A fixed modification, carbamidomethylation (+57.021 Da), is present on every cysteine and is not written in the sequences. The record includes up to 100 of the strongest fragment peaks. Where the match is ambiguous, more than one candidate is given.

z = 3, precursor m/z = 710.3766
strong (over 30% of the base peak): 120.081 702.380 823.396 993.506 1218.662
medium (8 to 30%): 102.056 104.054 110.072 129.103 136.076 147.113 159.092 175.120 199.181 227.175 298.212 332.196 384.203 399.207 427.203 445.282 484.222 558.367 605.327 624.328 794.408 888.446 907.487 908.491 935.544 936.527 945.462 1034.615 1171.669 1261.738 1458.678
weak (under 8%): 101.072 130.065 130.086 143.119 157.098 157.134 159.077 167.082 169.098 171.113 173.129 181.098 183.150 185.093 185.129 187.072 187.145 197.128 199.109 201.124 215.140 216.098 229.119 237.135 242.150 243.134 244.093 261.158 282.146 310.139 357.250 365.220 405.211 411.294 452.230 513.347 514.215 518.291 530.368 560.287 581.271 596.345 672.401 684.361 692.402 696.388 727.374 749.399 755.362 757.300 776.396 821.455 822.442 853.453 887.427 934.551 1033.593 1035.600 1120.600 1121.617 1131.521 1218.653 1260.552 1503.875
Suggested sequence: LLALFLPTEGEGGEPSLTER (almost certain)
Monoisotopic mass: 2128.1052 Da; Error: +1.3 ppm; Share of listed intensity explained: 34%; Bond coverage: 13 of 19; Protein match: Dynein heavy chain, putative (Tb03.27F10.490, Q57WX6); Location: 2344-2363; Taxon: Trypanosoma brucei; Measured neutral mass: 2128.108 Da
Explained peaks: 102.056 immonium E | 120.081 immonium F | 175.120 y1+ | 199.181 a2+ | 227.175 b2+ | 244.093 GEG internal | 298.212 b3+ | 332.196 ALF internal | 405.211 y3+ | 411.294 b4+ | 445.282 LALF internal | 514.215 PTEGE internal | 518.291 y4+ | 530.368 a5+ | 558.367 b5+ | 605.327 y5+ | 684.361 y6-H2O+ | 702.380 y6+ | 888.446 y8+ | 945.462 y9+ | 1131.521 y11+ | 1458.678 y14+

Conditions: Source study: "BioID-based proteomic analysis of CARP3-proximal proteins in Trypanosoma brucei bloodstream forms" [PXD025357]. Sample origin: Trypanosoma brucei. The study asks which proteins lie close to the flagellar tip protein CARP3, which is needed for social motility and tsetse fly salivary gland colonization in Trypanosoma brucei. Experimental condition: material: cells; time: bloodstream form. enzyme=trypsin. Spectra were acquired on Q Exactive. The software merged each recognised isotope cluster into one peak at charge 1.